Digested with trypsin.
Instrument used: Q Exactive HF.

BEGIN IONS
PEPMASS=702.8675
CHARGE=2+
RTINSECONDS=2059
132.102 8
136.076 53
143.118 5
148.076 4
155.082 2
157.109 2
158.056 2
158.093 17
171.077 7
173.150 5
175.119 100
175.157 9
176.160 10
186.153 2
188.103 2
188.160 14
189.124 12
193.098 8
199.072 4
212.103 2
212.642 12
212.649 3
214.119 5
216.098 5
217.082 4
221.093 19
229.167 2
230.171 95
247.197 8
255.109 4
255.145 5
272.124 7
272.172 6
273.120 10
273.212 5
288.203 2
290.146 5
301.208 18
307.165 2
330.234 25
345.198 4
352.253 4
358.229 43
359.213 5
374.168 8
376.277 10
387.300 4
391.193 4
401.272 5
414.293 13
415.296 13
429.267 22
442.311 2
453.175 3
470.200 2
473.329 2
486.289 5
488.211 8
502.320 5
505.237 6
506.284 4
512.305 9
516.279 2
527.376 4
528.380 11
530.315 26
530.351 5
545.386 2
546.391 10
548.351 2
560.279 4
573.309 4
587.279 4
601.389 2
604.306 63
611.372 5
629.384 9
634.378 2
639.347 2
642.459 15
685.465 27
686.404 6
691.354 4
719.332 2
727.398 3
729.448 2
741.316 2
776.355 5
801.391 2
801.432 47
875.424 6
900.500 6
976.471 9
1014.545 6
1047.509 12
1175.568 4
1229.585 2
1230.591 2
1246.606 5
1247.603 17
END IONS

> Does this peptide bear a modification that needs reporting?
Yep: a TMT 6/10/11-plex tag on the N-terminus.

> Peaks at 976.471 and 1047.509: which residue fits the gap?
Gap 71.038: alanine (A), residue mass 71.037.

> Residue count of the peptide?
It contains 11 residues.

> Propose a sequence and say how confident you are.
#1 [TMT6plex]-QATVGDVNTDR - 99%

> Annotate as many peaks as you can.
157.109	y1-H2O
158.093	y1-NH3
175.119	y1
188.103	internal NT-CO
199.072	internal TD-H2O
214.119	internal VN
216.098	internal NT
217.082	internal TD
230.171	tag ion
272.124	internal VGD
273.120	y2-NH3
290.146	y2
330.234	a1
358.229	b1
374.168	y3-NH3
391.193	y3
401.272	a2
429.267	b2
488.211	y4-NH3
502.320	a3
505.237	y4
512.305	b3-H2O
530.315	b3
587.279	y5-NH3
601.389	a4
604.306	y5
611.372	b4-H2O
629.384	b4
686.404	b5
719.332	y6
776.355	y7
801.432	b6
875.424	y8
900.500	b7
976.471	y9
1014.545	b8
1047.509	y10

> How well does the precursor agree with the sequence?
The mass error is -0.2 ppm, as the calculated m/z is 702.8677.

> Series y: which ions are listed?
y1, y2, y3, y4, y5, y6, y7, y8, y9 and y10.

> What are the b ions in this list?
b1, b2, b3, b4, b5, b6, b7 and b8.

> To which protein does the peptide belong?
Acyl-CoA-binding protein (Dbi, P31786), residues 34 to 44.